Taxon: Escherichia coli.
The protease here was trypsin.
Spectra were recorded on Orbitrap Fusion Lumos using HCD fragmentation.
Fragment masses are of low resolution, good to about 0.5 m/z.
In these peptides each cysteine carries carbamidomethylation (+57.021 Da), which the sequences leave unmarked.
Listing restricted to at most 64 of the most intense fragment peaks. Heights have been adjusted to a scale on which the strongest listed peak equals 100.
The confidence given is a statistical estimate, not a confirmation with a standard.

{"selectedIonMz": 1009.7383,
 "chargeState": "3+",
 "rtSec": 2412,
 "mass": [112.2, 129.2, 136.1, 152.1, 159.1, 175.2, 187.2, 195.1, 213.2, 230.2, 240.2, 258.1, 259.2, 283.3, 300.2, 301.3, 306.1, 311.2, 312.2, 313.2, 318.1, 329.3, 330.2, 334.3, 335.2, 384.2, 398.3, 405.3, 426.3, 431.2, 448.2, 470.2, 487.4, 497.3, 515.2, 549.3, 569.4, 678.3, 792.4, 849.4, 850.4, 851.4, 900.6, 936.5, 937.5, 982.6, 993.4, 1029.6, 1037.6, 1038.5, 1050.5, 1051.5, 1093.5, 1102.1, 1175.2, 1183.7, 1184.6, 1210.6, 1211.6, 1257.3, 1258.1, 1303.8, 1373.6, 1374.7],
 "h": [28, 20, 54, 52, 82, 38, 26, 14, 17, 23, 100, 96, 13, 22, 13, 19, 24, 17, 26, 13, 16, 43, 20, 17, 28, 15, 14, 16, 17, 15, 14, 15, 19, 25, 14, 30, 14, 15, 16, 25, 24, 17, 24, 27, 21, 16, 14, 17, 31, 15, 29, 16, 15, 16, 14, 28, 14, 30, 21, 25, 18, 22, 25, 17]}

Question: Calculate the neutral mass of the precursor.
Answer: The m/z less the proton mass (1.00728), all multiplied by 3, is 3026.193 Da.

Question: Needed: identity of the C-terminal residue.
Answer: Arginine, symbol R.

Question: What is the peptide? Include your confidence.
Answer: ASVAWFYEGCGHCEYCNSGNETLCR
Assignment confidence: secure, 99%

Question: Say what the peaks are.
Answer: y1 = 175.2 | y2 = 335.2 | y3 = 448.2 | y4 = 549.3 | y5 = 678.3 | y6 = 792.4 | y7 = 849.4 | y8 = 936.5 | y9 = 1050.5 | y10 = 1210.6 | y11 = 1373.6 | y17++ = 1037.6 | y18++ = 1102.1 | y19++ = 1183.7 | y20++ = 1257.3 | b3 = 258.1 | b4 = 329.3 | b5 = 515.2 | y2-NH3 = 318.1 | y3-NH3 = 431.2 | b3-H2O = 240.2 | b4-H2O = 311.2 | b5-H2O = 497.3 | b9-H2O = 993.4 | a3 = 230.2 | a4 = 301.3 | a5 = 487.4 | imm(Y) = 136.1 | y8 iso1 = 937.5 | y9 iso1 = 1051.5 | y10 iso1 = 1211.6 | y11 iso1 = 1374.7

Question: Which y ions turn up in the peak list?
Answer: y1, y2, y3, y4, y5, y6, y7, y8, y9, y10, y11, y17, y18, y19 and y20.

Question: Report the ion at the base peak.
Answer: The ion b3-H2O gives the peak at m/z 240.2; it corresponds to the first 3 residues (ASV), charge 1+ after loss of water.

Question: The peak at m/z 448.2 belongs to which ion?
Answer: The peak at m/z 448.2 comes from y3, that is, the last 3 residues (LCR), charge 1+.

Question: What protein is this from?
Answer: Alcohol dehydrogenase, propanol-preferring (adhP, P39451), residues 80 to 104.